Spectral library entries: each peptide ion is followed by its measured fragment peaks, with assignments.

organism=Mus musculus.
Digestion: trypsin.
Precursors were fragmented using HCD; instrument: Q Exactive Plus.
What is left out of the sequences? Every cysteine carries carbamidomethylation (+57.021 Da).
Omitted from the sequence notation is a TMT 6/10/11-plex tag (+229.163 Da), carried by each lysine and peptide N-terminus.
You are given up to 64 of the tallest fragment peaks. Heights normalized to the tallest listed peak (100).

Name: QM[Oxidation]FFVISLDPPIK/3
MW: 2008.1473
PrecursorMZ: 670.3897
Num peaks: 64
102.055 4
110.071 26
120.081 75 Imm-F
136.075 18
159.091 13
169.133 8
173.128 22 int IS-28
175.118 6
176.159 4
183.112 6 int IS-18
183.149 19 int PI-28
185.092 12 int DP-28
185.164 4
188.159 4
195.112 4 int PP
197.128 10
201.123 17 int IS
211.143 6 int PI
213.086 7 int DP
230.169 61 tag ion
248.180 41
253.135 10
282.180 5
293.709 41 y3(2+)
312.671 10
316.149 9 int SLD
326.669 13
330.232 6 a1
342.235 80 y4(2+)
343.256 4
358.228 17 b1
376.274 83 y1
386.205 7
400.203 8
441.265 7 b2-64
477.229 6
489.358 25 y2
505.263 21 b2
523.343 21
534.317 4
565.842 6
586.411 78 y3
588.333 10 b3-64
602.820 4
622.385 4
624.336 6 a3
636.426 11
652.330 35 b3
663.901 4
683.463 100 y4
707.406 8
735.400 22 b4-64
771.405 6 a4
798.492 4 y5
799.397 42 b4
806.469 5
834.468 17 b5-64
870.471 5 a5
898.466 34 b5
947.554 7 b6-64
1011.553 6 b6
1016.573 5
1080.570 4 b7-18
1262.693 6 b9-64
Reliability: confident

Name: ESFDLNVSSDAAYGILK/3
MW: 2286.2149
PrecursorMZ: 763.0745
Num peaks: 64
102.055 6 Imm-E
110.071 9
116.070 4
119.049 4
120.080 19 Imm-F
136.075 52 Imm-Y
143.117 5
155.081 5
157.060 6 int SS-18
158.092 5
159.091 6
169.096 4 int VS-18
175.071 4 int SS
175.118 18
175.155 4
176.159 5
183.148 5
186.123 6 int NV-28
187.070 5 int DA
187.107 6 int VS
188.159 5
201.122 5
203.065 6 int SD
207.112 5
214.117 6 int NV
221.091 5 int YG
228.133 12 int LN
230.169 78 tag ion
245.094 4
248.179 13
258.107 4 int DAA
272.086 10 int SSD-18
274.102 8 int SDA
290.097 11 int SSD
292.128 4 int AYG
315.258 7
343.253 8
359.211 8 b1
361.133 5 int SSDA
376.274 100 y1
411.213 9
446.243 8 b2
468.236 10
488.768 4
489.357 81 y2
517.769 19
552.774 7
559.326 11
561.286 10
593.309 9 b3
602.441 18 y3
659.462 56 y4
708.336 69 b4
821.420 33 b5
822.523 26 y5
829.447 4
864.992 6
893.559 8 y6
907.468 4 a6
935.462 75 b6
973.030 4
1034.530 20 b7
1065.590 8
1121.563 4 b8
Reliability: confident

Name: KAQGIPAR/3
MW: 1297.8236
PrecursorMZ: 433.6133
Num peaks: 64
112.087 5 Imm-R-17
115.086 7
116.070 9
120.081 3
141.101 11 int PA-28
156.122 3
158.092 17 y1-17
159.132 2
169.096 16 int PA
175.118 100 y1
186.123 10
186.152 5
187.107 7
188.159 3
200.102 2 int AQ
229.128 9 y2-17
230.169 51 tag ion
230.180 3
247.195 9
248.179 21
280.219 28
283.174 3
294.215 10 b1(2+)
315.736 8
326.180 43 y3-17
329.733 11 b2(2+)
338.248 3
343.207 24 y3
379.766 14
393.764 20 b3(2+)
401.260 6
404.268 3
408.275 15
422.274 94 b4(2+)
427.937 10 prec-17(3+)
429.299 3
430.298 3
456.293 3 y4
464.316 5
464.818 82
478.815 80 b5(2+)
513.312 11 y5
535.335 12
562.340 6
562.863 16 b7(2+)
564.345 5
570.852 39
571.352 74
579.005 3
586.356 3
641.367 2 y6
686.417 3
688.423 2
712.407 15 y7
771.499 6
773.512 3
798.498 3
799.495 3
843.533 3 b4
982.570 8
984.568 12
986.570 9
988.589 10
990.585 8
Reliability: confident

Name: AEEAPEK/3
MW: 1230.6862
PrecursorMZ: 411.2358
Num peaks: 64
102.055 11 Imm-E
107.967 5
110.072 30
111.044 1
119.049 4
123.044 2
132.070 2
133.086 3
136.076 51
147.044 1
156.077 2
156.948 6
164.920 2
165.055 15
173.150 2
175.119 2
176.160 4
182.081 10
188.159 4
199.108 18 int PE-28
227.102 9 int PE
230.170 49 tag ion
241.082 3
241.926 3
244.149 3
245.181 89
246.165 7
247.168 10
247.197 1
248.181 7
258.468 1
262.184 8
263.191 10
273.212 10 a1
287.192 5
292.683 8 y3-18(2+)
301.207 17 b1
301.689 36 y3(2+)
315.687 6
329.684 4
368.120 5
376.275 71 y1
379.222 1
394.707 6
402.255 15 a2
430.250 60 b2
435.709 3
444.711 8
487.308 15 y2-18
493.308 12
504.316 1
505.318 62 y2
512.245 4
521.303 23
531.297 38 a3
541.281 3 b3-18
558.291 4
559.292 100 b3
579.296 2
584.322 3
584.362 2 y3-18
602.332 5 a4
602.373 28 y3
630.328 22 b4
Reliability: confident

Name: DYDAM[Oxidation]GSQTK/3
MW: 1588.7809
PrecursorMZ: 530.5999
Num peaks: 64
101.071 7 Imm-Q
110.071 4
113.071 3
117.066 3 int GS-28
138.054 5
140.070 3
141.066 3
144.076 3
145.060 5 int GS
167.081 3
181.060 3
185.092 3
205.064 6 int M[Oxidation]G
213.086 3
216.098 3 int SQ
230.170 38 tag ion
239.165 3 y2(2+)
248.180 4
255.108 3
273.212 3
294.189 9 y3-18(2+)
314.678 3
324.662 4
329.191 5
345.196 11 b1
347.665 4
366.181 4
376.275 54 y1
389.184 5
403.696 13
417.695 3
421.183 3
438.207 4
447.212 7
452.205 5
459.312 5 y2-18
460.718 3
461.213 4
473.328 3
477.322 61 y2
480.266 5 a2
487.307 3
497.591 3
498.258 3
503.593 3
508.259 12 b2
551.301 3
570.343 3
587.372 4 y3-18
588.354 20 y3-17
605.380 21 y3
622.285 3
623.286 100 b3
666.328 5 a4
692.413 5 y4
693.322 3
694.323 83 b4
731.422 4 y5-18
732.407 3 y5-17
749.430 10 y5
777.358 8 b5-64
834.381 4 b6-64
841.355 6 b5
898.372 4 b6
Reliability: confident